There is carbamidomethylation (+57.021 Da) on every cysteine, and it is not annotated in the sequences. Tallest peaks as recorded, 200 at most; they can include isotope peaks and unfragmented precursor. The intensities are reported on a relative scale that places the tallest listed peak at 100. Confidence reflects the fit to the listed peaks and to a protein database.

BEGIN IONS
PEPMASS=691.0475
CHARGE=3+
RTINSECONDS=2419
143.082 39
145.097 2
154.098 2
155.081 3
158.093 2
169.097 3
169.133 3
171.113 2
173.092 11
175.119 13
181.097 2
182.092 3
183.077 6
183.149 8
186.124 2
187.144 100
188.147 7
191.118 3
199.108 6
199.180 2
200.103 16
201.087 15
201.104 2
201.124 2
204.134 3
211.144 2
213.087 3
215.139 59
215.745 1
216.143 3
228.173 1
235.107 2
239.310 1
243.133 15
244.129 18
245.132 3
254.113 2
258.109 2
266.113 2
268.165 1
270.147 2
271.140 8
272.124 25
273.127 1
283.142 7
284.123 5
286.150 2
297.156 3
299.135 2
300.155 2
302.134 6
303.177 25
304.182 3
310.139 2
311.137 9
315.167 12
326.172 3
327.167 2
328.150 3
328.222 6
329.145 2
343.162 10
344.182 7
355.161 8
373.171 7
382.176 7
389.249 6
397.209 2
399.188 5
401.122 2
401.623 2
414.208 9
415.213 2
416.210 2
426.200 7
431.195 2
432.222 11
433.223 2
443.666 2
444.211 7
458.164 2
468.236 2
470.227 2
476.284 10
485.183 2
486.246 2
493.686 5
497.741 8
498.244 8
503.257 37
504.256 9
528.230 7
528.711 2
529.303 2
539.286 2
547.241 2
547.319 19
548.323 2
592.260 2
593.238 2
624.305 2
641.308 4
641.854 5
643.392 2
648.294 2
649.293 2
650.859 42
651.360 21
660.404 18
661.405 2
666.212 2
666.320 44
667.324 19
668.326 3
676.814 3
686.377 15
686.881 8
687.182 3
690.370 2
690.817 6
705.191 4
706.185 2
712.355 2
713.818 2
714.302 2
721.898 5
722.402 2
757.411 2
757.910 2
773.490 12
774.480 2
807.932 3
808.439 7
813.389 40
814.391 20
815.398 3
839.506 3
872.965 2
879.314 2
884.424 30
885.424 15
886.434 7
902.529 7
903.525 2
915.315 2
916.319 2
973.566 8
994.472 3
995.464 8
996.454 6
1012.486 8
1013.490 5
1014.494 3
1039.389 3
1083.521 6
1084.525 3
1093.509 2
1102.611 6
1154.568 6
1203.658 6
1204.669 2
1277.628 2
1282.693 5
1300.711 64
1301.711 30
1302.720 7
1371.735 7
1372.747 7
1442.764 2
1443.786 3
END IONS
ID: TIIETAAAPTEAEIIASGKGK
Match confidence: secure, 99%
Backbone bonds with an ion: 17 of 20; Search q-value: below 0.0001; Organism: Caulobacter vibrioides; Neutral mass: 2070.121 Da; Residues the ladder does not order: T1-I2, G18-K19, G20-K21
Annotated peaks: a2 187.144; y13 1300.711; b2 215.139; y13++ 650.859; y13 iso1 1301.711; y13++ iso1 651.360; y6 547.319; int. TAA 244.129; y7 660.404; y14++ 686.377; y8 773.490; int. TAAA 315.167; y5 476.284; y10 973.566; y14++ iso1 686.881; a2 iso1 188.147; y13 iso2 1302.720; y14 1371.735; y14 iso1 1372.747; int. ETAA 373.171; int. PTEAE 528.230; y9 902.529; int. IET 344.182; b3 328.222; y11 1102.611; y12 1203.658; y4 389.249; int. ETA 302.134; int. ETA-H2O 284.123; y13-H2O++ 641.854; int. APTE 399.188; y15++ 721.898; y13-H2O 1282.693; y2 204.134; int. IET-H2O 326.172; int. TAA iso1 245.132; int. PTE 328.150; y17++ 807.932; b2 iso1 216.143; y2-H2O 186.124; y6 iso1 548.323; y7 iso1 661.405; y6-H2O 529.303; y15++ iso1 722.402; y9 iso1 903.525; int. PTE-H2O 310.139; y16++ iso1 757.910; y16++ 757.411; y12 iso1 1204.669

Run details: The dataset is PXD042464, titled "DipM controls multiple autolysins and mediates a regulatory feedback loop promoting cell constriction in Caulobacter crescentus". Taxonomy: Caulobacter vibrioides. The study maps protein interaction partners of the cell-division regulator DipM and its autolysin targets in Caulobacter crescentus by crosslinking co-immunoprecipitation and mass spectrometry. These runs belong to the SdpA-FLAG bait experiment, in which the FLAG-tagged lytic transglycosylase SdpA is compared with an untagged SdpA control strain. Conditions of this sample: strain: NA1000 derivative; material: cells; extract: anti-FLAG co-immunoprecipitation after formaldehyde crosslinking. The peptides result from digestion with trypsin. MS/MS on Q Exactive Plus, fragmentation by HCD.